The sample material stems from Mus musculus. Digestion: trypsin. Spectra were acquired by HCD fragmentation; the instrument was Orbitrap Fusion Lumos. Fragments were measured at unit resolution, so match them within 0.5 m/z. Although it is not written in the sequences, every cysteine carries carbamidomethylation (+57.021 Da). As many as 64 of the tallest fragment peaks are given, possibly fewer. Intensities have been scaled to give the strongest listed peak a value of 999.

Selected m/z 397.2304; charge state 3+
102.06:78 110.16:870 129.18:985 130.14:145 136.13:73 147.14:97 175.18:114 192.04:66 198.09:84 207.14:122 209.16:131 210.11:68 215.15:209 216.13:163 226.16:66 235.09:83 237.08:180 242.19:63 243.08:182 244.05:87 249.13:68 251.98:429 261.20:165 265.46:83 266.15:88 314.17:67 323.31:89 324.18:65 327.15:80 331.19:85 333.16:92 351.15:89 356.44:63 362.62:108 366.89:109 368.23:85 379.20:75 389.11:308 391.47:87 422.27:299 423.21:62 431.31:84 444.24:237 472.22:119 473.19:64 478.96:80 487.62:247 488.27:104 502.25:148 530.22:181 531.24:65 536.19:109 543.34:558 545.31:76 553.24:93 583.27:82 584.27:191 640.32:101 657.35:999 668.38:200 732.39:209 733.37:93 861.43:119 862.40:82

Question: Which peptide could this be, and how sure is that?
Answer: SKIETELKNK [99%]

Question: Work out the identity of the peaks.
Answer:
129.18	y1-H2O
147.14	y1
198.09	b2-H2O
243.08	y2-H2O
251.98	y4(2+)
261.20	y2
366.89	y6(2+)
389.11	y3
391.47	precursor-H2O(3+)
431.31	y7(2+)
488.27	y8(2+)
502.25	y4
732.39	y6
733.37	y6 iso1
861.43	y7
862.40	y7 iso1

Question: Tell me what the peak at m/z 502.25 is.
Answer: The peak at m/z 502.25 is y4: the last 4 residues (LKNK), charge 1+.

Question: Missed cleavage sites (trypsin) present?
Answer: 2, C-terminal to K2 and K8.

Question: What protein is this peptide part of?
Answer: Calcyclin-binding protein (Cacybp, Q9CXW3), residues 36 to 45.

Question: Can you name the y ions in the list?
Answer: y1, y2, y3, y4, y6, y7 and y8.